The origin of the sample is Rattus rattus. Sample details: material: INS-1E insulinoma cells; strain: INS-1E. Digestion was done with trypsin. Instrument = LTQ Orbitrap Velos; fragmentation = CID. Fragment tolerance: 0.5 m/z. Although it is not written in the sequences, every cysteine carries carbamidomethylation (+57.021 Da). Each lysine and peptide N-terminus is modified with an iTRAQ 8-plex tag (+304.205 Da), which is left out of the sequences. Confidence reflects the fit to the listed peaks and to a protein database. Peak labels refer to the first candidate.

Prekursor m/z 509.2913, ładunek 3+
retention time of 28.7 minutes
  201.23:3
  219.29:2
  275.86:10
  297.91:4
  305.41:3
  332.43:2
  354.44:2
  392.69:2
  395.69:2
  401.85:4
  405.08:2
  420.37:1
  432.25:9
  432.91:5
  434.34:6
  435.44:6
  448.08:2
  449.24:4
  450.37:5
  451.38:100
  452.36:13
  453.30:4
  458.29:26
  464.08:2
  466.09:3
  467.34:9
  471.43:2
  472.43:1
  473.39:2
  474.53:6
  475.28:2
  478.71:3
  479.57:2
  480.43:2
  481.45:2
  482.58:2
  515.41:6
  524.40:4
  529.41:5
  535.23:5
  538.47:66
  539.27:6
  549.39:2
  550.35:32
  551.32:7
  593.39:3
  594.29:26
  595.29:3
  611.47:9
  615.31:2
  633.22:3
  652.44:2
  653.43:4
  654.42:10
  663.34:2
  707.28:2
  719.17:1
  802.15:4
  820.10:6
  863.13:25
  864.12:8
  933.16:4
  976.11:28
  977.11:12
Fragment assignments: 451.38 y1 +K, 550.35 y2 +V, 275.86 y2 2+, 663.34 y3 +L, 633.22 b3 +EAQ, 863.13 b5 +DD, 432.25 b5 2+, 538.47 b7 2+ +LV, 452.36 y1 isotope, 551.32 y2 isotope, 864.12 b5 isotope
Leading candidate: EAQDDLVK
P(correct): 0.90
Alternatives: EEGNELVK [0.05]
The fragments do not clearly separate these candidates.
Modifications: only the fixed ones | Formula: C52[13C]14H112N16[15N]2O22 | Calculated monoisotopic mass: 1524.8609 Da | Mass error: -5.8 ppm | Explained intensity: 51% | Backbone bonds with an ion: 4 of 7 | From protein: Ezrin (Ezr, P31977) | Measured neutral mass: 1524.852 Da | Order not shown by the fragments: E1-Q3